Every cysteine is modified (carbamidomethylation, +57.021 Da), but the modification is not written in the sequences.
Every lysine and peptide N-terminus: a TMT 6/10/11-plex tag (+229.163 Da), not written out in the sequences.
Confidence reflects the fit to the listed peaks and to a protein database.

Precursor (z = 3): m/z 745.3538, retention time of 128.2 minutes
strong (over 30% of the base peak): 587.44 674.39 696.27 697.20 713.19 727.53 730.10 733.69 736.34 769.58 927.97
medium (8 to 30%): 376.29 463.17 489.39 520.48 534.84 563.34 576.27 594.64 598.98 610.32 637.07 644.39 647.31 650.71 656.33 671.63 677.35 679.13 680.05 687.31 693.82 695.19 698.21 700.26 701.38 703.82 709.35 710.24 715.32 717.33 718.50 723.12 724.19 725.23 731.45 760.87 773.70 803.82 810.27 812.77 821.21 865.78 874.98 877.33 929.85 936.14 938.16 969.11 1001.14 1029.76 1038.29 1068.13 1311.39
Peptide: TVYCTDVGADLLSM(ox)CQR
Est. probability: 0.90
Mods: oxidation on M14 | Formula: C89[13C]4H153N24[15N]O32S3 | Calculated monoisotopic mass: 2233.0380 Da | Bond coverage: 8 of 16 | From protein: Methyltransferase-like protein 22 (METTL22, Q9BUU2) | Protein's organism: Homo sapiens
Annotation: 463.17 (y3), 563.34 (b8(2+)), 598.98 (b9(2+)), 610.32 (y4), 656.33 (b10(2+)), 679.13 (y5-H2O), 713.19 (b11(2+)), 769.58 (b12(2+)), 810.27 (y6), 821.21 (y14(2+)), 1038.29 (y8), 1311.39 (b10)

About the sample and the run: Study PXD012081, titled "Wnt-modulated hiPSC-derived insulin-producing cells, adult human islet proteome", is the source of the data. The sample was prepared from Homo sapiens. The proteins had been digested by trypsin. Tandem mass spectra were obtained on Orbitrap Fusion by means of CID fragmentation. Fragment tolerance: 0.5 m/z.